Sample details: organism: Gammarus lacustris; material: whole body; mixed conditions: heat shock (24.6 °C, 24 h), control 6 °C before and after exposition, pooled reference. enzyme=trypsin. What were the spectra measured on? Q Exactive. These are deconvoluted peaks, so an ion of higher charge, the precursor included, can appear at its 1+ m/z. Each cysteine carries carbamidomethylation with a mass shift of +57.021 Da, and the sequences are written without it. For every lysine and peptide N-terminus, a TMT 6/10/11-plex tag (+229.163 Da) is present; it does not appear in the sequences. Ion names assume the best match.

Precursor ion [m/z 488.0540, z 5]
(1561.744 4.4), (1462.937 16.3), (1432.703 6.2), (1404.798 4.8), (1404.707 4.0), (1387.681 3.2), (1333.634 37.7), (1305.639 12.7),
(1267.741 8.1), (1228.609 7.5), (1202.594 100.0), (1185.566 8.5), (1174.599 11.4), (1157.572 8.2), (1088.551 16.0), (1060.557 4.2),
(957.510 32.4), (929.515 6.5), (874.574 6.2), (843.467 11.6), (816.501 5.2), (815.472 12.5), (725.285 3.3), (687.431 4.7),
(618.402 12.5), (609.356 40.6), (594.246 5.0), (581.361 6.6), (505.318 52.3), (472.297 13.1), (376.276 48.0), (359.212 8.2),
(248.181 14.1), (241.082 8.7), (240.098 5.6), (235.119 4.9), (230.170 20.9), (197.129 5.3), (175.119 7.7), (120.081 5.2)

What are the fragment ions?
y1 +K at 376.276 | y2 +E at 505.318 | y3 +I at 618.402 | b1 +E at 359.212 | b2 +I at 472.297 | b3 +H at 609.356 | b5 +PH at 843.467 | b6 +N at 957.510 | b7 +M at 1088.551 | b8 +N at 1202.594 | b9 +M at 1333.634 | b10 +V at 1432.703 | b11 +E at 1561.744 | b8-NH3 at 1185.566 | a3 at 581.361 | a5 at 815.472 | a6 at 929.515 | a7 at 1060.557 | a8 at 1174.599 | a9 at 1305.639 | a10 at 1404.707 | int HP at 235.119 | int PHNMN at 594.246 | int PHNMNM at 725.285 | tag ion at 230.170

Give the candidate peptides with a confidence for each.
* EIHPHNMNMVEEQIEK	99%

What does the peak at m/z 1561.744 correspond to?
The peak at m/z 1561.744 is assigned to b11, which represents the first 11 residues (EIHPHNMNMVE), charge 1+.

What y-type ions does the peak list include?
y1, y2 and y3.